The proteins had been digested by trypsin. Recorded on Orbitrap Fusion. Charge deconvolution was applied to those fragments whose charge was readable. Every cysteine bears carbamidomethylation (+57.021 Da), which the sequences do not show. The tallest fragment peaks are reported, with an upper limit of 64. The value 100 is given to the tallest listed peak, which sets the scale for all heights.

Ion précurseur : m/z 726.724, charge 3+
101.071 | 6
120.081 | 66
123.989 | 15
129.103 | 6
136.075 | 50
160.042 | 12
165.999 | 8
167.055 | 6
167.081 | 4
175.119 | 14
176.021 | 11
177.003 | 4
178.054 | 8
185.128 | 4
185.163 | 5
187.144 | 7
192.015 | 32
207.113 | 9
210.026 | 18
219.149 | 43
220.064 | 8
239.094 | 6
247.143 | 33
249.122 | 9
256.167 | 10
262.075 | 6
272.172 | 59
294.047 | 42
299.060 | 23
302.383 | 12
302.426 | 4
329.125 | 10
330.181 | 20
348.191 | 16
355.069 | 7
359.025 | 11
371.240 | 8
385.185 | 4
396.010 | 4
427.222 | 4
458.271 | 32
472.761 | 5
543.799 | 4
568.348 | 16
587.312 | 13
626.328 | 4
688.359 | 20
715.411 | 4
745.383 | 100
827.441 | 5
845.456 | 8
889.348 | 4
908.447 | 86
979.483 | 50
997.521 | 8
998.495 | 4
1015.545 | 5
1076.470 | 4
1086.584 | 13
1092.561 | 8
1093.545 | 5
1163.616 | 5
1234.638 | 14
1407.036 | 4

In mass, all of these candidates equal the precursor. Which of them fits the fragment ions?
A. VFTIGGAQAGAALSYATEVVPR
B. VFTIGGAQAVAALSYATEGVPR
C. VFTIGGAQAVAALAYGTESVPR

Answer: C

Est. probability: 99%
Peaks accounted for:
101.071	imm(Q)
120.081	imm(F)
136.075	imm(Y)
175.119	y1+
185.128	int. AL
219.149	a2+
247.143	b2+
249.122	int. FT
256.167	int. AAL
272.172	y2+
330.181	b3-H2O+
348.191	b3+
371.240	y3+
458.271	y4+
587.312	y5+
688.359	y6+
745.383	y7+
827.441	b9-H2O+
845.456	b9+
908.447	y8+
979.483	y9+
1015.545	b11+
1086.584	b12+
1092.561	y10+
1163.616	y11+
1234.638	y12+